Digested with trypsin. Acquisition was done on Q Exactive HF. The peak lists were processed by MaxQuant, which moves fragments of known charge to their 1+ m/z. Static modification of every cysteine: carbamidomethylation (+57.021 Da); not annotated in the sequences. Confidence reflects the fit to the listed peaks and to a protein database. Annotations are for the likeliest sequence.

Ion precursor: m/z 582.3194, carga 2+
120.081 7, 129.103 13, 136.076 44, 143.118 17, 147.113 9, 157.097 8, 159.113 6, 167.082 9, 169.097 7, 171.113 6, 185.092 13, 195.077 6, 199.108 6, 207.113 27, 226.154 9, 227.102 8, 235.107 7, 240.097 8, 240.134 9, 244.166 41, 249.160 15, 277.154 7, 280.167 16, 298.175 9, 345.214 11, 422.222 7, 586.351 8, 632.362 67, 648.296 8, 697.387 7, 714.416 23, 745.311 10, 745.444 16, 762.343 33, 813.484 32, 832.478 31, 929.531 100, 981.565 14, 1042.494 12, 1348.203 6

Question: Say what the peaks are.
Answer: 129.103 y1-H2O | 136.076 imm. Y | 147.113 y1 | 157.097 internal PS-CO | 167.082 internal PS-H2O | 185.092 internal PS | 207.113 a2 | 235.107 b2 | 280.167 internal PSL-H2O | 298.175 internal PSL | 422.222 y4 | 632.362 y6 | 745.444 y7 | 832.478 y8 | 929.531 y9

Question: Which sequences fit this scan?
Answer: AYPSLPISSTK, very strong

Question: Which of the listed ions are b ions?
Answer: b2.

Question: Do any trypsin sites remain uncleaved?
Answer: Missed sites: 0.

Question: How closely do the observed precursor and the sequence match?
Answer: The error is +0.7 ppm relative to the theoretical m/z of 582.3190.

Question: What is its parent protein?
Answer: PCI domain-containing protein (BJF96_g9003, A0A2J8F484), residues 200 to 210.